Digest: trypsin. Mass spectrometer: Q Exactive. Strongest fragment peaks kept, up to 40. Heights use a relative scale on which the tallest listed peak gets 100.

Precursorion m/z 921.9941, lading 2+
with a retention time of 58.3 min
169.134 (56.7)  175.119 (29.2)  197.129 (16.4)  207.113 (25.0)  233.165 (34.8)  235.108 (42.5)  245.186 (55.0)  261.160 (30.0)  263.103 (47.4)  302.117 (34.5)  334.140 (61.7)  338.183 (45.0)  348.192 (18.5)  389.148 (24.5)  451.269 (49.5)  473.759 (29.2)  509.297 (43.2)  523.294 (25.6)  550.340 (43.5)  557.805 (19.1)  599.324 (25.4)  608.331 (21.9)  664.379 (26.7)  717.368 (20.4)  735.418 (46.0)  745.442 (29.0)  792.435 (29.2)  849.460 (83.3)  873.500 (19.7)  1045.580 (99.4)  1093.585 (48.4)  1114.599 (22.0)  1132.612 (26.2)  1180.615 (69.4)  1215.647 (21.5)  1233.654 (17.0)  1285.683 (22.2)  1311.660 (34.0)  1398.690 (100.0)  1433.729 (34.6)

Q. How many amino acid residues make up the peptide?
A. Peptide length = 18 residues.

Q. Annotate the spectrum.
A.
245.186,y2
338.183,b3
451.269,b4
550.340,b5
664.379,b6
735.418,b7
792.435,b8
849.460,b9
473.759,b10++
1045.580,b11
523.294,b11++
1132.612,b12
1233.654,b13
1114.599,b12-H2O
557.805,b12-H2O++
1215.647,b13-H2O
608.331,b13-H2O++
1433.729,b15-H2O
717.368,b15-H2O++
169.134,internal PV-CO
197.129,internal PV
207.113,internal SF-CO
233.165,internal FL-CO
235.108,internal SF
261.160,internal FL
348.192,internal SFL

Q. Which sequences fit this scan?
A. {"TVHLVNAGGPVSTMSFLI": "confident"}
Further peaks fit a co-eluting peptide: FDAISMSGYQGMLGLVR, 2+, precursor 922.95. Ions: y1 175.119, b2 263.103, b3 334.140, y7 745.442, y8 873.500, y10 1093.585, y11 1180.615, y12 1311.660, y13 1398.690